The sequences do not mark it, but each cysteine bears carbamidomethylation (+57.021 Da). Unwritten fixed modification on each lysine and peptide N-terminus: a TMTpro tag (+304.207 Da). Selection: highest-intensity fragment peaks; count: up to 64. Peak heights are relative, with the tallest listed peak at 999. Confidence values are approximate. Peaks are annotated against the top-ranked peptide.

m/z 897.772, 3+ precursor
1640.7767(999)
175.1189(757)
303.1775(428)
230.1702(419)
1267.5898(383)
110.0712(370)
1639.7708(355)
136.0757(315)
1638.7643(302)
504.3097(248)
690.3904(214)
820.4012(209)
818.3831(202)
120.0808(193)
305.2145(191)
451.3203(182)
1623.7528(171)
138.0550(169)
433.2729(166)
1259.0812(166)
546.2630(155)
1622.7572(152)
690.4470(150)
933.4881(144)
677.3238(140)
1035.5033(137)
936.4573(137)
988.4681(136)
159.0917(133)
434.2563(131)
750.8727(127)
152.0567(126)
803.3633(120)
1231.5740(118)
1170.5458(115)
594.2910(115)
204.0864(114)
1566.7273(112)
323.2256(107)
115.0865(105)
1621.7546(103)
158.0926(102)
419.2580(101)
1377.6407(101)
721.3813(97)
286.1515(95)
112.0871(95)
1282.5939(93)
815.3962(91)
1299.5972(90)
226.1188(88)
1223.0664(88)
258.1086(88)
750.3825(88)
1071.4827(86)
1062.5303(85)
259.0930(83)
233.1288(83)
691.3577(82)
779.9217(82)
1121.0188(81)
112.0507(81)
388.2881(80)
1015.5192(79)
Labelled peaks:
175.1189  y1 +R
303.1775  y2 +Q
546.2630  y4 +NE
803.3633  y6 +QE
594.2910  y9^2+ +VER
750.8727  y12^2+ +ALE
815.3962  y13^2+ +E
936.4573  y15^2+ +LE
434.2563  b1 +E
691.3577  b3 +QE
820.4012  b4 +E
933.4881  b5 +L
1062.5303  b6 +E
158.0926  y1-NH3
286.1515  y2-NH3
1071.4827  y8-NH3
1170.5458  y9-NH3
1299.5972  y10-NH3
1121.0188  y18-NH3^2+
112.0871  immonium R-NH3
305.2145  whole tag
Top hit: EQEELEEALEVERQENEQR
Reliability: confident, 99%
Other contenders: -
Modifications: only the fixed ones
Molecular formula: C104[13C]7H180N30[15N]2O45
Calculated mass: 2690.2956 Da
Backbone bonds with an ion: 11 of 18
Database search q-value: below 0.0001
Taxon: Homo sapiens
Neutral mass: 2690.294 Da
Order not fixed by the main ion series: Q2-E3, A8-E10, V11-R13, Q14-E15, N16-E17

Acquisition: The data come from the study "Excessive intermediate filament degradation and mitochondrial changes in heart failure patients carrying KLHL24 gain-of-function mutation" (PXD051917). Sample organism: Homo sapiens. The study asks how a gain-of-function mutation in the ubiquitin ligase adaptor KLHL24 causes heart failure. It compares patient-derived induced pluripotent stem cell cardiomyocytes carrying the mutation with gene-repaired isogenic controls by TMT proteomics, and patient left ventricle tissue with control tissue by label-free proteomics. The digest was prepared with trypsin. Acquisition details: instrument Orbitrap Exploris 480, fragmentation HCD.